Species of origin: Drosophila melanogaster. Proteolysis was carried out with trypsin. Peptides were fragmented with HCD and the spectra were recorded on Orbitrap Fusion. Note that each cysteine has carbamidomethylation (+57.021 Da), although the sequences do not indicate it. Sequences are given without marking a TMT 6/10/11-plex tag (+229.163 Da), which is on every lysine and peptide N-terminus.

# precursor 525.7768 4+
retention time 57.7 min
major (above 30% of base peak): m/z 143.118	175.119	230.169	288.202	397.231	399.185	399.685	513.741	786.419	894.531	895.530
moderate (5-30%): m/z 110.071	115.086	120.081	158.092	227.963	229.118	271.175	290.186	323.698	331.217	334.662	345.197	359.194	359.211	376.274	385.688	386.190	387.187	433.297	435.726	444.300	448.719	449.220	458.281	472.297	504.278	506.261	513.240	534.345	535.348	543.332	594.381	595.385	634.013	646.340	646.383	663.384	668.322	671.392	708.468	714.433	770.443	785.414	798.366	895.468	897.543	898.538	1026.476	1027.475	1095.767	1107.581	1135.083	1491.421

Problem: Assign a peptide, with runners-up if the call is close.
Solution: EHGDEVEVELAETGK
Certainty: almost certain
Next best: none

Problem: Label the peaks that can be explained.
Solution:
110.071: immonium H
230.169: intact tag
331.217: a1
334.662: b4++
359.211: b1
376.274: y1
399.185: b5++
433.297: y2
448.719: b6++
513.240: b7++
534.345: y3
663.384: y4
668.322: b4

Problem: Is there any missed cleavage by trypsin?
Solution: Zero missed sites.

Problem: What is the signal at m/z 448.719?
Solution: Identity of m/z 448.719: b6++ - the first 6 residues (EHGDEV), charge 2+.

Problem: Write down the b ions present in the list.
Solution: b1, b4, b5, b6 and b7.